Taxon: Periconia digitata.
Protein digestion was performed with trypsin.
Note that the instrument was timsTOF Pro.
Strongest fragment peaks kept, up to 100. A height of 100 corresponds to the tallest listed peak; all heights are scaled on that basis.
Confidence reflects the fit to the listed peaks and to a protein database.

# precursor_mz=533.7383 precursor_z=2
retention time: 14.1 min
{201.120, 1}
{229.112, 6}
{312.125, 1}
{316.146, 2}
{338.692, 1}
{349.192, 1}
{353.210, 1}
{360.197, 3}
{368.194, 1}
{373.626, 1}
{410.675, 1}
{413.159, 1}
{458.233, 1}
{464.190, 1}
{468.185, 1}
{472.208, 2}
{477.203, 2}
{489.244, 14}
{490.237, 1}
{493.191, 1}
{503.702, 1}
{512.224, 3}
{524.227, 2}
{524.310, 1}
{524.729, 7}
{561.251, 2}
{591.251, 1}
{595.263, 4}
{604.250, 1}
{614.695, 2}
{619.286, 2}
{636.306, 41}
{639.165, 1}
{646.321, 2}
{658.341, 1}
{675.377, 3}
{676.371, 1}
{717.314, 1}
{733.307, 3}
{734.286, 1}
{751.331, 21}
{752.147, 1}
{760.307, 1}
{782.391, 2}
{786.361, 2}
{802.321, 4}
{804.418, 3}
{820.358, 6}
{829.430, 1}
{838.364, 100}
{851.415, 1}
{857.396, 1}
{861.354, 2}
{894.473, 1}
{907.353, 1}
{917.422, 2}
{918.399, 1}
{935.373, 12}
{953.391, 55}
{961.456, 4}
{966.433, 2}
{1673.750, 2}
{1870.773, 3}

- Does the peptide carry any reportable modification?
  No, nothing to report.

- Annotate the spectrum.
  a2 201.120
b3 316.146
y3 360.197
y4-NH3 472.208
y8++ 477.203
y4 489.244
y5-NH3 619.286
y5 636.306
y6 751.331
b7-H2O 760.307
y7-H2O 820.358
y7 838.364
y8-H2O 935.373
y8 953.391

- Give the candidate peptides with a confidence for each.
  LDSDFEANR
Posterior probability: 0.99

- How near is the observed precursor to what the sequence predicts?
  The expected m/z is 533.7436, making the error -10.0 ppm.

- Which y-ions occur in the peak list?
  y3, y4, y5, y6, y7 and y8.

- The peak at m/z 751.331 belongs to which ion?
  The peak at m/z 751.331 comes from y6, that is, the last 6 residues (DFEANR), charge 1+.

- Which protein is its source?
  Uncharacterized protein (PDIGIT_LOCUS8998, A0A9W4UH89), residues 1103 to 1111.